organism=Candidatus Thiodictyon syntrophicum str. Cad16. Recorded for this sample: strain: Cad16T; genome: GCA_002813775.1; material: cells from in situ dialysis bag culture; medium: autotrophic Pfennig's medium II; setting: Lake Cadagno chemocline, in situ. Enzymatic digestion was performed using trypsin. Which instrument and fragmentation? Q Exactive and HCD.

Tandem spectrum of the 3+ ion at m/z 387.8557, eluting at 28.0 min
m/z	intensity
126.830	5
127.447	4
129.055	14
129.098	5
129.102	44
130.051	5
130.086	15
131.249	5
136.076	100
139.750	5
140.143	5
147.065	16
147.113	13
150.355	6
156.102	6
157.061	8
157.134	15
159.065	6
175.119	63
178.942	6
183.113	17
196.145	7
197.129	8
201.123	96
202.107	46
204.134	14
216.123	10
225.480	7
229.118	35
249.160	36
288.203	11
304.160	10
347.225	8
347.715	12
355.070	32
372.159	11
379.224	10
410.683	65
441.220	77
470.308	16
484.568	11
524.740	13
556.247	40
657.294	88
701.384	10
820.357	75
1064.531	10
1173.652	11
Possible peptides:
#1 LDLYTDHER: 99%
Modifications: none
Molecular formula: C50H76N14O18
Calculated mass: 1160.5462 Da
Precursor error: -0.8 ppm
Explained intensity: 58%
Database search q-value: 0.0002
Peak assignments: 136.076 = immonium Y | 175.119 = y(1) | 201.123 = a(2) | 229.118 = b(2) | 304.160 = y(2) | 410.683 = y(6)^2 | 441.220 = y(3) | 524.740 = y(8)^2 | 556.247 = y(4) | 657.294 = y(5) | 820.357 = y(6)